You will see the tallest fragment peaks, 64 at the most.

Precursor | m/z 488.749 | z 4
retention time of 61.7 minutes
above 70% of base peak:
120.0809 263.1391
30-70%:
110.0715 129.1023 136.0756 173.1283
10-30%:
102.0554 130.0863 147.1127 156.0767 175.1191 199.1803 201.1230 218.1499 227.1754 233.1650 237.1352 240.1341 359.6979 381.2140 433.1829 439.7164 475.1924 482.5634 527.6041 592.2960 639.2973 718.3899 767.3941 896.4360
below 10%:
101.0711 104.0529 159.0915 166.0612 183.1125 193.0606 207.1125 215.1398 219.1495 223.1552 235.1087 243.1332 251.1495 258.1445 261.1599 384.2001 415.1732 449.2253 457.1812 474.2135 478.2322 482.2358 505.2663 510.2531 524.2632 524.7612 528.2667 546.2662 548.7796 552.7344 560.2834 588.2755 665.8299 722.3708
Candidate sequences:
1. NGTVHIFSSIEKEEYAK: high
Mods: none
Chemical formula: C87H134N22O29
Share of listed intensity explained: 61%
Bonds covered: 13 of 16
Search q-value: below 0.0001
Source protein: FACT complex subunit Ssrp1 (Ssrp, Q05344)
Residues: 397-413
Precursor neutral mass: 1950.967 Da
Peak annotations: 102.0554 is imm(E) | 110.0715 is imm(H) | 120.0809 is imm(F) | 129.1023 is y1-H2O | 130.0863 is y1-NH3 | 136.0756 is imm(Y) | 147.1127 is y1 | 201.1230 is y2-NH3 | 207.1125 is int(FS-CO) | 215.1398 is int(IE-CO) | 218.1499 is y2 | 223.1552 is int(HI-CO) | 233.1650 is int(IF-CO) | 235.1087 is int(FS) | 237.1352 is int(VH) | 240.1341 is int(EK-H2O) | 243.1332 is int(IE) | 251.1495 is int(HI) | 258.1445 is int(EK) | 261.1599 is int(IF) | 381.2140 is y3 | 384.2001 is y6^2 | 439.7164 is y7-H2O^2 | 505.2663 is y8^2 | 510.2531 is y4 | 527.6041 is y13^3 | 548.7796 is y9^2 | 592.2960 is y10^2 | 639.2973 is y5 | 665.8299 is y11^2 | 722.3708 is y12^2 | 767.3941 is y6 | 896.4360 is y7

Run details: The biological material was derived from Drosophila melanogaster. Peptides were produced with trypsin as the protease. Instrument: Q Exactive, HCD.